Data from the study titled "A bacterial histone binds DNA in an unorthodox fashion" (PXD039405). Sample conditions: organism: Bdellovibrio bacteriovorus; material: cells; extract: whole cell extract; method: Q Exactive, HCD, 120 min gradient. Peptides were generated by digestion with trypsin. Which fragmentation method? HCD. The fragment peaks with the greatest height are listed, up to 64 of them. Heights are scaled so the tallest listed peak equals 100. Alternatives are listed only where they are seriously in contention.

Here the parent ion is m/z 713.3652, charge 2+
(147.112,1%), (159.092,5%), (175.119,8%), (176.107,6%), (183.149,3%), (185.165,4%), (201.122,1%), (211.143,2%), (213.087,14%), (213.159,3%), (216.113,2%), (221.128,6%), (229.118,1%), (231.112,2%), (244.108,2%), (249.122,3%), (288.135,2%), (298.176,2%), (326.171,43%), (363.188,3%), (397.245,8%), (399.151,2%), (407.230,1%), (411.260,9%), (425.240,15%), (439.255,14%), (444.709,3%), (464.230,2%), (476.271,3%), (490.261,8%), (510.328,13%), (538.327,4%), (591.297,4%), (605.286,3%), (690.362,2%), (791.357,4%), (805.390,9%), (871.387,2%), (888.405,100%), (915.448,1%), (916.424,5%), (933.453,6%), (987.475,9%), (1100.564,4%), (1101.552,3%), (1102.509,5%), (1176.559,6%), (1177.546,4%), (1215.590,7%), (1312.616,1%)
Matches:
#1 LPDLVPGEDVTDR [very high, 99%]
Modifications: none | Molecular formula: C61H100N16O23 | Calculated mass: 1424.7147 Da | Precursor mass error: +0.8 ppm | Neutral mass: 1424.716 Da | Order not shown by the fragments: G7-E8, V10-D12
Ions assigned:
m/z 175.119: y1
m/z 183.149: a2
m/z 185.165: int LV-CO
m/z 201.122: int VT
m/z 211.143: b2
m/z 213.087: int PD
m/z 213.159: int LV
m/z 229.118: int DL
m/z 298.176: a3
m/z 326.171: b3
m/z 399.151: int PGED
m/z 411.260: a4
m/z 425.240: int PDLV
m/z 439.255: b4
m/z 444.709: y8²⁺
m/z 490.261: y4
m/z 510.328: a5
m/z 538.327: b5
m/z 605.286: y5
m/z 791.357: y7
m/z 871.387: y8-NH3
m/z 888.405: y8
m/z 987.475: y9
m/z 1100.564: y10
m/z 1215.590: y11
m/z 1312.616: y12
Apparently also in the isolation window: FTGWQDVDLSEK, charge 2, m/z 712.84; its peaks: y1 147.112, b2 249.122, y3 363.188, y4 476.271, y5 591.297, y7 805.390, y8 933.453, y10 1176.559